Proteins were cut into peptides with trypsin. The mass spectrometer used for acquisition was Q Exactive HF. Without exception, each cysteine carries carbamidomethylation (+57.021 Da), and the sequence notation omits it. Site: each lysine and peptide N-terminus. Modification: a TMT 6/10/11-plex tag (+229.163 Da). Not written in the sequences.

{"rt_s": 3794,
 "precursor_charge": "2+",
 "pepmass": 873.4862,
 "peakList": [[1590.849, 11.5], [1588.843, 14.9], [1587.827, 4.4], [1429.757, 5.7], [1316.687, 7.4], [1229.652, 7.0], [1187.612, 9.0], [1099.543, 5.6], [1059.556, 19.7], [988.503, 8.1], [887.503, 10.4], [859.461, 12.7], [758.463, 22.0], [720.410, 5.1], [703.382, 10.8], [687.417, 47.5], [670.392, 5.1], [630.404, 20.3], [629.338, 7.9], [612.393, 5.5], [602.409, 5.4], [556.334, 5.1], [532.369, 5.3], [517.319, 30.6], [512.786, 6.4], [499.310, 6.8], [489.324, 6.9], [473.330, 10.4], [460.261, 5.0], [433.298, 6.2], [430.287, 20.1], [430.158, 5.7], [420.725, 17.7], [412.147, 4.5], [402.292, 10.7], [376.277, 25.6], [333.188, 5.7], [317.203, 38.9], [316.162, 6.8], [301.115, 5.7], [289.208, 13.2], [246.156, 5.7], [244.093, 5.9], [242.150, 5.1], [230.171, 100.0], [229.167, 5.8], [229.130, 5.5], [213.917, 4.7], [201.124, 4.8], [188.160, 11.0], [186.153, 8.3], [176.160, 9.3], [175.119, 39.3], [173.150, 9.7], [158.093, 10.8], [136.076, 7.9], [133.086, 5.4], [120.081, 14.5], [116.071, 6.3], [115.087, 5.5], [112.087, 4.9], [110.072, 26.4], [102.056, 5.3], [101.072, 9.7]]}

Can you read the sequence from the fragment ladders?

The precursor ion at m/z 873.4862 carries charge 2+, so its neutral mass is 1744.958 Da.

With water plus a proton (19.018) as the starting point, the y ladder from the C-terminus reads:
y1 175.119: +156.101 = R
y2 246.156: +71.037 = A
y3 333.188: +87.032 = S
y? 687.417: +354.229 = an unresolved gap
y? 859.461: +172.044 = a gap consistent with D + G
y? 988.503: +129.042 = E
y? 1229.652: +241.149 = a gap consistent with L/I + Q
y? 1316.687: +87.035 = S
y? 1429.757: +113.070 = L/I
Gap between the last y ion and the whole peptide (MH+): 316.21 = S with the terminal +229.16

Beginning at a proton (1.007), read the b ions from the N-terminus:
b1 317.203: +316.196 = S with the terminal +229.16
b2 430.287: +113.084 = L/I
b3 517.319: +87.032 = S
b4 630.404: +113.085 = L/I
b5 758.463: +128.059 = Q
b6 887.503: +129.040 = E
b8 1059.556: +172.053 = a gap consistent with D + G
b9 1187.612: +128.056 = Q

Across the two ladders, b 1187.612 to the complement of y 333.188: 226.17 = possibly L/I + L/I

Sequence with mass gaps: SLSLQE[gap 172.053]Q[gap 226.17]SAR. L stands for leucine or isoleucine, which have the same mass.

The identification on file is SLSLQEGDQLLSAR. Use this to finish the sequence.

172.053 Da is GD, whose residues add up to 172.048.
226.17 Da is LL, whose residues add up to 226.168.
The whole peptide comes to 1744.952 Da, against 1744.958 measured.

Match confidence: 99%
Marked peaks: 175.119 is y1, 246.156 is y2, 333.188 is y3, 687.417 is y6, 859.461 is y8, 988.503 is y9, 1229.652 is y11, 1316.687 is y12, 1429.757 is y13, 317.203 is b1, 430.287 is b2, 517.319 is b3, 630.404 is b4, 758.463 is b5, 887.503 is b6, 1059.556 is b8, 1187.612 is b9, 158.093 is y1-NH3, 229.130 is y2-NH3, 316.162 is y3-NH3, 670.392 is y6-NH3, 1099.543 is y10-NH3, 499.310 is b3-H2O, 612.393 is b4-H2O, 289.208 is a1, 402.292 is a2, 489.324 is a3, 602.409 is a4, 201.124 is LS internal, 242.150 is LQ internal, 244.093 is DQ internal, 301.115 is GDQ internal, 430.158 is QEGD internal, 101.072 is imm(Q), 102.056 is imm(E), 112.087 is imm(R-NH3), 230.171 is cleaved tag